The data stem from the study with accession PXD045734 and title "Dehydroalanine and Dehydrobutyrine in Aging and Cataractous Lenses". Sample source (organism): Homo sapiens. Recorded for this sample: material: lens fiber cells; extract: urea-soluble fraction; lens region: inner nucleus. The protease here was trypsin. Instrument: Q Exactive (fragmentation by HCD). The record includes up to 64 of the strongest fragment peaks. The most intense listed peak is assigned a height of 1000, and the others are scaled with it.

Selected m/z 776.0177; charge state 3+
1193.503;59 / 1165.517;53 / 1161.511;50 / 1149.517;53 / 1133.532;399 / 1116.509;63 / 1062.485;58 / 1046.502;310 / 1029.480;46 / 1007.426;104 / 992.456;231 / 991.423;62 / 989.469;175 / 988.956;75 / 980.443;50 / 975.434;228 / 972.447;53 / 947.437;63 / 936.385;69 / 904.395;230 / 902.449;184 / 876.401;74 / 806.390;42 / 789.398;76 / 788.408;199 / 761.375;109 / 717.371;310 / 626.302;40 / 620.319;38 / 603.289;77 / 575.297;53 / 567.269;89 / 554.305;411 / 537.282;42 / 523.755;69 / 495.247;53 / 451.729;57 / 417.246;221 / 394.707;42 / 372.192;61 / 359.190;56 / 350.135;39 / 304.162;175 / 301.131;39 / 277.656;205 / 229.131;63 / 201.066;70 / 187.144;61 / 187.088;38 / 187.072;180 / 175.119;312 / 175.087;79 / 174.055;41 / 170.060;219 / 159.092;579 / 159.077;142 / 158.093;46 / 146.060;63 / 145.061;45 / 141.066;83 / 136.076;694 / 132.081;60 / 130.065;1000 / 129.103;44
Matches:
- GEYPRWDAW(diox)SGSNAYHIER, favoured
- GEYPRW(diox)DAWSGSNAYHIER, outside chance
From protein: Beta-crystallin A3 (CRYBA1, P05813)
Organism: Homo sapiens
Neutral mass: 2325.031 Da
Annotated peaks, taking the likeliest candidate:
136.08,Y immonium
159.09,W immonium
554.31,y4
1133.53,y10
175.12,y1
717.37,y5
1046.50,y9
904.40,b7
975.43,b8
417.25,y3
277.66,y4^2
788.41,y6
902.45,y7
187.07,b2
304.16,y2
159.08,a2
567.27,y10^2
603.29,b5
988.96,y16^2
876.40,a7
523.76,y9^2
947.44,a8
1116.51,y10-NH3
1193.50,b9
451.73,y7^2
359.19,y5^2
972.45,y8-NH3
575.30,a5
495.25,y8^2
980.44,y16-NH3^2
1029.48,y9-NH3
158.09,y1-NH3
145.06,int SG
394.71,y6^2
537.28,y4-NH3
626.30,int PRWDA
301.13,int YH
350.14,b3